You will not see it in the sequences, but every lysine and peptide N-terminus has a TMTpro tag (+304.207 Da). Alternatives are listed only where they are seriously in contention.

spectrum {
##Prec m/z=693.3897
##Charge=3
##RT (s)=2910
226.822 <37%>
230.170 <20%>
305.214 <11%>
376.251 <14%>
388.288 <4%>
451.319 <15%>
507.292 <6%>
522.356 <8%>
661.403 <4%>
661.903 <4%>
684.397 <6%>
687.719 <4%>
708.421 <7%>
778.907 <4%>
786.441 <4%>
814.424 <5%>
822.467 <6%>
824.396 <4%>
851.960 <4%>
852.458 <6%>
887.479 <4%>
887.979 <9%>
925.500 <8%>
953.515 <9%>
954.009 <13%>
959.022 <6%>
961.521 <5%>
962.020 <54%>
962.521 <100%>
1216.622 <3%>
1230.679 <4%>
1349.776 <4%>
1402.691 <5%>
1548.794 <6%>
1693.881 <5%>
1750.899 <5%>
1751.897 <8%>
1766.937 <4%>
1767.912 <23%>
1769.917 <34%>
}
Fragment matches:
| m/z | ion |
|---|---|
| 451.319 | y1 |
| 522.356 | y2 |
| 708.421 | y4 |
| 822.467 | y5 |
| 786.441 | y9^2 |
| 851.960 | y10^2 |
| 376.251 | b1 |
| 507.292 | b2 |
| 824.396 | b5 |
| 778.907 | b9^2 |
| 814.424 | b10^2 |
| 684.397 | y7-18^2 |
| 687.719 | prec-17^3 |
| 305.214 | cleaved tag |
| 852.458 | y10^2 13C |
ID: AMGEMKNGEAK
Confidence in the match: 99%
Modified residues: only the fixed ones
Elemental formula: C70[13C]21H155N17[15N]6O26S2
Calculated monoisotopic mass: 2077.1482 Da
Error: -0.4 ppm
Explained intensity: 22%
Backbone bonds with an ion: 7 of 10
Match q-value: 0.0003
Observed mass: 2077.147 Da
Residues whose order the peaks leave open: G3-M5, G8-E9

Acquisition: Digestion enzyme: trypsin. Tandem mass spectra were obtained on Orbitrap Fusion Lumos.